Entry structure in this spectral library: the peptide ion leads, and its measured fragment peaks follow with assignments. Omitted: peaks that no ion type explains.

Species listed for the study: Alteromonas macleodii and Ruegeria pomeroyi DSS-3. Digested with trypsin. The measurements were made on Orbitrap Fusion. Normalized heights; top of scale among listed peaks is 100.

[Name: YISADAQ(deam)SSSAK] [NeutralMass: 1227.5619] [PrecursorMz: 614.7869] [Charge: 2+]
    159.076:4 internal-SA
    187.071:2 internal-AD
    201.123:2 y2-NH3
    218.150:2 y2
    249.160:100 a2
    274.103:5 internal-SAD
    277.154:15 b2
    305.182:7 y3
    316.113:2 internal-DAQ(deam)
    345.140:3 internal-SADA
    346.175:3 b3-H2O
    364.187:3 b3
    392.214:8 y4
    461.234:2 y5-H2O
    479.246:15 y5
    590.280:2 y6-H2O
    608.290:6 y6
    679.327:11 y7
    794.353:12 y8
    865.391:9 y9
    934.411:6 y10-H2O
    952.423:71 y10
    1065.507:4 y11
Posterior probability: 0.99